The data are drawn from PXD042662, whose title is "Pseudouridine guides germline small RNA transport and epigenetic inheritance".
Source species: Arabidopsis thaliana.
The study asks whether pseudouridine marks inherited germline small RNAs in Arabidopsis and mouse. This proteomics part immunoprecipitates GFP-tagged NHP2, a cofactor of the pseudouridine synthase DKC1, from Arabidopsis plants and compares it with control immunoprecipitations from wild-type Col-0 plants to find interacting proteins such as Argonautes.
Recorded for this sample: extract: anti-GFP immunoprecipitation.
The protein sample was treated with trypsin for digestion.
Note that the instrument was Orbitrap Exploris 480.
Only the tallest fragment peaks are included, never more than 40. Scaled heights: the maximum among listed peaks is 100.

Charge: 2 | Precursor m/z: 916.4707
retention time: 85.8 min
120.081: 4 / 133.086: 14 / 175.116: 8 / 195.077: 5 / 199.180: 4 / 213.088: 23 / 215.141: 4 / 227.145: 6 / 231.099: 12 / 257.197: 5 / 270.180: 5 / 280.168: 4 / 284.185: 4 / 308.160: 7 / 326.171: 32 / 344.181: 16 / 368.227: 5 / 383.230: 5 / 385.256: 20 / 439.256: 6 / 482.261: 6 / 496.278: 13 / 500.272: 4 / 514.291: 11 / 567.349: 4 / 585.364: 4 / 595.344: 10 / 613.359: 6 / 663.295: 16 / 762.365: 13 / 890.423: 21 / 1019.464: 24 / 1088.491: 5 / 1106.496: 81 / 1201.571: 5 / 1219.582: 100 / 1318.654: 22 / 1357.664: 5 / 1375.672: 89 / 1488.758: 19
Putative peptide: ETLLGVLSEQVC(+45.99)EPIR
Estimated confidence: confident
Mods: methylthio (MMTS) blocking on C12
Molecular formula: C78H134N20O26S2
Calculated mass: 1830.9220 Da
Mass error: +2.7 ppm
Intensity explained: 84%
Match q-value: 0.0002
Measured neutral mass: 1830.927 Da
Peak annotations:
m/z 213.088: b2-H2O
m/z 215.141: int TL
m/z 231.099: b2
m/z 270.180: int LGV
m/z 326.171: b3-H2O
m/z 344.181: b3
m/z 368.227: y3-NH3
m/z 385.256: y3
m/z 439.256: b4-H2O
m/z 496.278: b5-H2O
m/z 514.291: b5
m/z 585.364: a6
m/z 595.344: b6-H2O
m/z 613.359: b6
m/z 663.295: y5
m/z 762.365: y6
m/z 890.423: y7
m/z 1019.464: y8
m/z 1088.491: y9-H2O
m/z 1106.496: y9
m/z 1201.571: y10-H2O
m/z 1219.582: y10
m/z 1357.664: y12-H2O
m/z 1375.672: y12
m/z 1488.758: y13